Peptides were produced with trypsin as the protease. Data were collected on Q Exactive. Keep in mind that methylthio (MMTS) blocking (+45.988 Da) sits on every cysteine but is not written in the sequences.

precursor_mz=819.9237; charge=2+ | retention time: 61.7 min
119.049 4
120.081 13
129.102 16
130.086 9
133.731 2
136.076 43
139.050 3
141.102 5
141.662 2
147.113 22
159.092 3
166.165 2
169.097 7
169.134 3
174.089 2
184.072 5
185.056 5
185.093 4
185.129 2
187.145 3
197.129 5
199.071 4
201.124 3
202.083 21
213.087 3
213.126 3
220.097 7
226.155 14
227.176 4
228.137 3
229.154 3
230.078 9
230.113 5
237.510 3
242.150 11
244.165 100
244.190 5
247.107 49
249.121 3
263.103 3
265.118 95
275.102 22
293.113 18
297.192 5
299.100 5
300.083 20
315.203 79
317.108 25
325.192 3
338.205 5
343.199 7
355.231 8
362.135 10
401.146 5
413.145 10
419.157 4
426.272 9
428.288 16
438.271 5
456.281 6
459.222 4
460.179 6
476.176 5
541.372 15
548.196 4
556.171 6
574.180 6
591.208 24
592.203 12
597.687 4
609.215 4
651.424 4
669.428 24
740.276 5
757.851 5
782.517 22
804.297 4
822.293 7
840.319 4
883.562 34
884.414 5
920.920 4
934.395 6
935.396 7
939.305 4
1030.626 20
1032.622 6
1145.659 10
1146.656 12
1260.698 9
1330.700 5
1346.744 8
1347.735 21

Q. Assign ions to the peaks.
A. y1 +K 147.11 | y2 +P 244.17 | y3 +A 315.20 | y4 +L 428.29 | y5 +L 541.37 | y6 +Q 669.43 | y7 +I 782.52 | y8 +T 883.56 | y9 +F 1030.63 | y10 +D 1145.66 | y12 +SN 1346.74 | b2 +EY 293.11 | b5 +SND 609.22 | y1-H2O 129.10 | y1-NH3 130.09 | y2-H2O 226.16 | y3-H2O 297.19 | b2-H2O 275.10 | b3-H2O 362.14 | b4-H2O 476.18 | b5-H2O 591.21 | a2 265.12 | int. AP-CO 141.10 | int. AP 169.10 | int. SN-CO 174.09 | int. SN-H2O 184.07 | int. LA 185.13 | int. SN 202.08 | int. LL 227.18 | int. ND 230.08 | int. IQ 242.15 | int. FT 249.12 | int. DF 263.10 | int. SND-H2O 299.10 | int. SND 317.11 | int. TIQ 343.20 | int. IQL 355.23 | int. QLLA 426.27 | int. TIQL 456.28 | immonium F 120.08 | immonium Y 136.08 | y10 13C 1146.66

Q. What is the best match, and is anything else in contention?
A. {"EYSNDFTIQLLAPK": "firm, 99%"}

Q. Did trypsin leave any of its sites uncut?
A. Zero.